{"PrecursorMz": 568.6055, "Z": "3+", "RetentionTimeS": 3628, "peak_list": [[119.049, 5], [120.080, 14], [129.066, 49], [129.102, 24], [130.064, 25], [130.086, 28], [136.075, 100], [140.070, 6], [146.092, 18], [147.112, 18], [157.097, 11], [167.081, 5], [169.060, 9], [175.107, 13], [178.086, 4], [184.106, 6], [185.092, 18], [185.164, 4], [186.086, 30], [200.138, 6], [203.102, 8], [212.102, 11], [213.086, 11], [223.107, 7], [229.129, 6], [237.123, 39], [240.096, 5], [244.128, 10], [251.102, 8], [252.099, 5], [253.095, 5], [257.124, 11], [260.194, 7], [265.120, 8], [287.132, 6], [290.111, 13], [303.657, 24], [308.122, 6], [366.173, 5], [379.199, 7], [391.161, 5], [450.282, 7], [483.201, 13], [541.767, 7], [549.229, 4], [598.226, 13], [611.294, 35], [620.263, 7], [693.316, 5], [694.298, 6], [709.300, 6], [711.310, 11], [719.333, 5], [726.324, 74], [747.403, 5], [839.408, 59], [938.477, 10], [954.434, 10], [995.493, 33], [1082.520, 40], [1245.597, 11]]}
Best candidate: AGQTTYSGVIDC[+57.0215]FR[+0.9840]K
ID confidence: 85%
PTMs: carbamidomethylation on C12 and citrullination on R14
Chemical formula: C73H114N20O25S
Share of listed intensity explained: 73%
Cleavages seen: 10 of 14
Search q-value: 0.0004
Observed mass: 1702.795 Da
Fragment ions: Imm-F = 120.08, b2+ = 129.07, y1-H2O+ = 129.10, y1-NH3+ = 130.09, Imm-Y = 136.08, y1+ = 147.11, internal GV = 157.10, internal TT-CO = 175.11, internal TT-H2O = 185.09, internal GQ = 186.09, internal TT = 203.10, internal YS-CO = 223.11, a3+ = 229.13, internal TY-CO = 237.12, b3-NH3+ = 240.10, internal SGV = 244.13, internal YS = 251.10, b3+ = 257.12, internal TY = 265.12, internal GQT = 287.13, internal YSG-H2O = 290.11, internal YSG = 308.12, y9++ = 541.77, y4+ = 611.29, y5-NH3+ = 709.30, y5+ = 726.32, y6+ = 839.41, y7+ = 938.48, y8+ = 995.49, y9+ = 1082.52, y10+ = 1245.60

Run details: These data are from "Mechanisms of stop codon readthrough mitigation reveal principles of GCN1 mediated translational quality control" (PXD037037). Species in the dataset: Caenorhabditis elegans and Homo sapiens. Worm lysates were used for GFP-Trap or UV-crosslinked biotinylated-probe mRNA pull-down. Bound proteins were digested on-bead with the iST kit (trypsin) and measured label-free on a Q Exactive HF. Cleaved with trypsin. Instrument: Q Exactive HF, HCD.